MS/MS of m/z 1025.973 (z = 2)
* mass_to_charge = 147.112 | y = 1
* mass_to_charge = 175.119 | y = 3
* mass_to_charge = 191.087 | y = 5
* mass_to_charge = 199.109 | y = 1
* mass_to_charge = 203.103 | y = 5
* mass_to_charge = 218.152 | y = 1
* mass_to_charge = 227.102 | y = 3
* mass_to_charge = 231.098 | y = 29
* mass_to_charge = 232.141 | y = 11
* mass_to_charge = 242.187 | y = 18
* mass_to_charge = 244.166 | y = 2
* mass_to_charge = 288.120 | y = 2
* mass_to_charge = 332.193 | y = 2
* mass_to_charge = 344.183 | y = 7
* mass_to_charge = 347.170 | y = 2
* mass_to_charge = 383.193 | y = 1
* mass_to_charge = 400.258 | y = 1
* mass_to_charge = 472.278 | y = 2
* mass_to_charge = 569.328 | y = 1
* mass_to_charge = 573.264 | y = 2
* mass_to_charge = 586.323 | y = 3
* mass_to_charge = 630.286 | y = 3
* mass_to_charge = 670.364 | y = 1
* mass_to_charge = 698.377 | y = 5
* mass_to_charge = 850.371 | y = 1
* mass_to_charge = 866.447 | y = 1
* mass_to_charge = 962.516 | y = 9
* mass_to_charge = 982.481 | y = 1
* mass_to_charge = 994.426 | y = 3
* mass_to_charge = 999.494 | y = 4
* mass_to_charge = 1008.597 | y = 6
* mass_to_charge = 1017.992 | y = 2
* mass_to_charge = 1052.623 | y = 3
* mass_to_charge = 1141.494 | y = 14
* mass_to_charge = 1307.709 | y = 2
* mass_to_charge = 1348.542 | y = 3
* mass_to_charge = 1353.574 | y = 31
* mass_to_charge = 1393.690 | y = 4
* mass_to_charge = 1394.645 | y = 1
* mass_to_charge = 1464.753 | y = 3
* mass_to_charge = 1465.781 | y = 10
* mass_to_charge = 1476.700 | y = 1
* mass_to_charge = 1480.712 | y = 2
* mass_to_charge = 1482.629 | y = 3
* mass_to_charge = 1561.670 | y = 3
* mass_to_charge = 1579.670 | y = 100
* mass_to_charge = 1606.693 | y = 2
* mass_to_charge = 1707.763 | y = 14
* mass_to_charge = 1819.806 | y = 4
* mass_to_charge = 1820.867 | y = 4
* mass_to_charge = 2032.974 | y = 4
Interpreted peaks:
m/z 175.119: y_1
m/z 232.141: y_2
m/z 347.170: y_3
m/z 573.264: y_5
m/z 630.286: y_6
m/z 850.371: y_8
m/z 994.426: y_10
m/z 1141.494: y_11
m/z 1353.574: y_13
m/z 1482.629: y_14
m/z 1579.670: y_15
m/z 1707.763: y_16
m/z 231.098: b_2
m/z 344.183: b_3
m/z 472.278: b_4
m/z 569.328: b_5
m/z 698.377: b_6
m/z 1819.806: b_17
m/z 1561.670: y_15-H2O
m/z 203.103: a_2
m/z 199.109: internal-PE-CO
m/z 227.102: internal-PE
m/z 242.187: internal-LK
Candidate sequences:
#1 TELKPEPDFGSGYGPEDGR - high
Mods: none; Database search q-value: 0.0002; From protein: Bifunctional uridylyltransferase/uridylyl-removing enzyme (glnD, A0ABY3YYZ4); Position in protein: 88-106; Order taken from the database: T1-E2, P7-D8, G10-S11, G12-Y13, P15-E16

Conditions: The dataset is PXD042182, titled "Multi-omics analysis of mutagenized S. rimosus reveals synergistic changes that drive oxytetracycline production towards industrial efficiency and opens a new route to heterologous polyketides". The sample was taken from Streptomyces rimosus subsp. rimosus. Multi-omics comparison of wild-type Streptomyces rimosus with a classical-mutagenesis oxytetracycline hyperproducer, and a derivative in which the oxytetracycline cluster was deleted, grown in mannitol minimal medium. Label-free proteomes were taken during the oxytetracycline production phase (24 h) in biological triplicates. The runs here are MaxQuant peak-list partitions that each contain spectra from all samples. Recorded for this sample: material: cells. Protease used: trypsin. Instrument = Q Exactive HF. Multiply charged fragments may be listed at their singly charged m/z, since the data were charge-deconvoluted.